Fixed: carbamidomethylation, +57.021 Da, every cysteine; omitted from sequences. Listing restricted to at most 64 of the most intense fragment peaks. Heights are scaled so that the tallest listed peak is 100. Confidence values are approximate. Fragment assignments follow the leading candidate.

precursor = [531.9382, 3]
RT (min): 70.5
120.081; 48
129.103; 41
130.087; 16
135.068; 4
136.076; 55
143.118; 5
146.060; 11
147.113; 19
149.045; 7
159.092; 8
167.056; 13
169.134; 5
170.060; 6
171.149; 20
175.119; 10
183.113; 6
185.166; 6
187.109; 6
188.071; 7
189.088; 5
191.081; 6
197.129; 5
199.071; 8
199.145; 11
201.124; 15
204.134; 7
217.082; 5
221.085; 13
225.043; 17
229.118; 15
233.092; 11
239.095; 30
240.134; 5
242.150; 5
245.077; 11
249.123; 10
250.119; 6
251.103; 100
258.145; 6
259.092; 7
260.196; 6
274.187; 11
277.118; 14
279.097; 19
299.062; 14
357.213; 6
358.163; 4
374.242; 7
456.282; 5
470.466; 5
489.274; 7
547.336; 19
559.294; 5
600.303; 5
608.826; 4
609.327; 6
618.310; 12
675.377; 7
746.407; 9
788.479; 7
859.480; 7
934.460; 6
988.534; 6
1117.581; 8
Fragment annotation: 147.113 [y1 +K] | 260.196 [y2 +I] | 374.242 [y3 +N] | 489.274 [y4 +D] | 618.310 [y5 +E] | 746.407 [y6 +K] | 859.480 [y7 +L] | 988.534 [y8 +E] | 1117.581 [y9 +E] | 559.294 [y9²⁺] | 608.826 [y10²⁺ +V] | 279.097 [b2 +DY] | 129.103 [y1-H2O] | 130.087 [y1-NH3] | 357.213 [y3-NH3] | 600.303 [y5-H2O] | 251.103 [a2] | 358.163 [VEE internal] | 136.076 [Y immonium] | 609.327 [y10²⁺ isotope]
ID: DYVVEELKEDNIK
Match probability: 0.99
PTMs: none; Precursor mass error: -0.4 ppm; Precursor neutral mass: 1592.793 Da; Stretches of unproven order: D1-Y2

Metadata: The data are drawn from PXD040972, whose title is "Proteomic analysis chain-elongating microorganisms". Recorded for this sample: organism: Clostridium kluyveri-dominated enrichment culture; material: cell pellet; medium: mineral medium. The protease here was trypsin. Spectra were recorded on Q Exactive using HCD fragmentation.